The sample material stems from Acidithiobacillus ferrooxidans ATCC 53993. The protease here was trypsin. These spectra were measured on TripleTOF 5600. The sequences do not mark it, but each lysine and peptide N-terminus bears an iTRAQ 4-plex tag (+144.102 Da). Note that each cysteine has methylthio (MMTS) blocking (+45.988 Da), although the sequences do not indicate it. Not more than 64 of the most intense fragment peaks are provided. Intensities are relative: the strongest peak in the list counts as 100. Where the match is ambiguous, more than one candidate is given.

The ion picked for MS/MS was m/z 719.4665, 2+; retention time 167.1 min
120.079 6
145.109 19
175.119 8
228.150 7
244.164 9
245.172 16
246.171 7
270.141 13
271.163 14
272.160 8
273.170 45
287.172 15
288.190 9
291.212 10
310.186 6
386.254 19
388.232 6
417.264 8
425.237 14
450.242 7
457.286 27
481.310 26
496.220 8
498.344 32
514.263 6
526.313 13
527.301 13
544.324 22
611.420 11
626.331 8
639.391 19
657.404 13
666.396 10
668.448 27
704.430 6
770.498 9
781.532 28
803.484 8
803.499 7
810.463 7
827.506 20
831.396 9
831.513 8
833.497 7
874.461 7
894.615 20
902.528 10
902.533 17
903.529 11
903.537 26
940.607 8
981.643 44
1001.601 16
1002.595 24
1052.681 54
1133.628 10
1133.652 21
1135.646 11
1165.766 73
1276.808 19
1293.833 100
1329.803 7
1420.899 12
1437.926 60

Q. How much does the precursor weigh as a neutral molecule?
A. 1436.918 Da, calculated as (m/z − 1.00728) × 2.

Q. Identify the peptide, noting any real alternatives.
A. QLASLLGIPLLR [very strong]

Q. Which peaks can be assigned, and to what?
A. y(11)+ at 1165.77 | precursor+ at 1437.93 | y(10)+ at 1052.68 | b(1)+ at 273.17 | y(9)+ at 981.64 | y(4)+ at 498.34 | y(7)+ at 781.53 | b(3)+ at 457.29 | y(6)+ at 668.45 | y(4)-NH3+ at 481.31 | b(4)+ at 544.32 | b(7)+ at 827.51 | y(8)+ at 894.62 | b(5)-H2O+ at 639.39 | whole tag at 145.11 | b(2)+ at 386.25 | a(1)+ at 245.17 | b(5)+ at 657.40 | b(4)-H2O+ at 526.31 | b(4)-NH3+ at 527.30 | y(5)+ at 611.42 | b(6)+ at 770.50 | b(8)+ at 940.61 | internal LAS at 272.16 | y(1)+ at 175.12

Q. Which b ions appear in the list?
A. b1, b2, b3, b4, b5, b6, b7 and b8.